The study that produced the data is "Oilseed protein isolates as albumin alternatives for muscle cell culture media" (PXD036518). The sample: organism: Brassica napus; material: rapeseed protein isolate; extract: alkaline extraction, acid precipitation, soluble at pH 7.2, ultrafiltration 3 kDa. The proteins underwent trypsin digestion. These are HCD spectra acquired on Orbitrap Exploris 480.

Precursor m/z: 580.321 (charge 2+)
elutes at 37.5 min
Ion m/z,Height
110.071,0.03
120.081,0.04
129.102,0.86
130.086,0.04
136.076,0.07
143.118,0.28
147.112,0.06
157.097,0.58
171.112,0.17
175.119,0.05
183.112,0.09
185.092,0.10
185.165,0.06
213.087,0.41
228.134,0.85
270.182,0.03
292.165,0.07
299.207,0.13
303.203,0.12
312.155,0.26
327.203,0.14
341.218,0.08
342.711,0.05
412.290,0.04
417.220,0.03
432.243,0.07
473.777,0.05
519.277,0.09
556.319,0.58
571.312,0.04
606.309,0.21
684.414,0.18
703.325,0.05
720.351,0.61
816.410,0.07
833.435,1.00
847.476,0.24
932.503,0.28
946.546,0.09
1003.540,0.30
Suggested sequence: GVAVLNSSEGVK 99%
Mods: none; Calculated monoisotopic mass: 1158.6245 Da; Bonds covered: 9 of 11; Precursor neutral mass: 1158.627 Da
Explained peaks: 833.435: y8 | 129.102: a2 | 228.134: b3 | 720.351: y7 | 157.097: b2 | 1003.540: y10 | 143.118: internal VA-CO | 932.503: y9 | 606.309: y6 | 171.112: internal VA | 327.203: b4 | 299.207: a4 | 303.203: y3 | 519.277: y5 | 816.410: y8-NH3 | 432.243: y4 | 147.112: y1 | 703.325: y7-NH3 | 571.312: parent-H2O++ | 130.086: y1-NH3 | 270.182: internal VAV | 417.220: y8++